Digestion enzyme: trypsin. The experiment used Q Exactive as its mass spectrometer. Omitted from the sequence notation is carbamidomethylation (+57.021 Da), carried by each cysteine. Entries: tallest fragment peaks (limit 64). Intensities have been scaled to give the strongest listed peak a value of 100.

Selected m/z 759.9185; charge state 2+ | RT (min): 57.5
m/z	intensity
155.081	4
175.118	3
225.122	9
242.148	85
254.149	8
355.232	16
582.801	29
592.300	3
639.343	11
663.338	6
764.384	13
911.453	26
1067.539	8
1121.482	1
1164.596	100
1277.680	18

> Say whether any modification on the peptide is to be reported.
No, none.

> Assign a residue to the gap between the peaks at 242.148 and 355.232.
A difference of 113.084 is observed; it matches leucine or isoleucine (L/I), residue mass 113.084.

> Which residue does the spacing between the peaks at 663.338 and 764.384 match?
The separation is 101.046, consistent with threonine (T) at residue mass 101.048.

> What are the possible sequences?
IQLPGVFTASTTQR [very strong]

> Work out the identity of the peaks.
internal PG 155.081, y1 175.118, b2-NH3 225.122, b2 242.148, internal PGV 254.149, b3 355.232, y11++ 582.801, y5 592.300, y12++ 639.343, y6 663.338, y7 764.384, y8 911.453, y10 1067.539, y11 1164.596, y12 1277.680